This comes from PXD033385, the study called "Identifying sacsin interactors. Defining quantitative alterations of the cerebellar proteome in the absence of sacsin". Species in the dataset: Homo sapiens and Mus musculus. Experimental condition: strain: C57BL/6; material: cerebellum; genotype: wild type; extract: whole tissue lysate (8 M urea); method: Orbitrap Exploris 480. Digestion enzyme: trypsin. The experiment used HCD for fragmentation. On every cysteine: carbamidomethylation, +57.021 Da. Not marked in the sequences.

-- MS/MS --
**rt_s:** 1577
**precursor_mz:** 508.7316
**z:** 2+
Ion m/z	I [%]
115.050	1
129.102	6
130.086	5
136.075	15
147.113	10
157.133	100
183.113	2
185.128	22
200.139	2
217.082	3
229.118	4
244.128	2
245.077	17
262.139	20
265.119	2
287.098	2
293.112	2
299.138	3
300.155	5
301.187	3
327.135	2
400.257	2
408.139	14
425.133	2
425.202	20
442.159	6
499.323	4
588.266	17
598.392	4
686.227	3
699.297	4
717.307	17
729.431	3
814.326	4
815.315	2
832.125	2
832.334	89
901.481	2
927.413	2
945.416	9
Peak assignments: 129.102: y1-H2O | 130.086: y1-NH3 | 136.075: imm. Y | 147.113: y1 | 157.133: a2 | 185.128: b2 | 217.082: internal DE-CO | 229.118: internal LD | 244.128: y2-H2O | 245.077: internal DE | 262.139: y2 | 265.119: internal EY-CO | 293.112: internal EY | 299.138: internal YY-CO | 300.155: b3 | 327.135: internal YY | 408.139: internal DEY | 425.202: y3 | 442.159: internal YYD | 588.266: y4 | 699.297: y5-H2O | 717.307: y5 | 814.326: y6-H2O | 815.315: y6-NH3 | 832.334: y6 | 927.413: y7-H2O | 945.416: y7
Potential peptides:
- ALDEYYDK (0.99)
Modifications: none
Calculated mass: 1015.4498 Da
Precursor mass error: -1.2 ppm
Explained intensity: 93%
Bond coverage: 7 of 7
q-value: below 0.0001
Residues the ladder does not order: none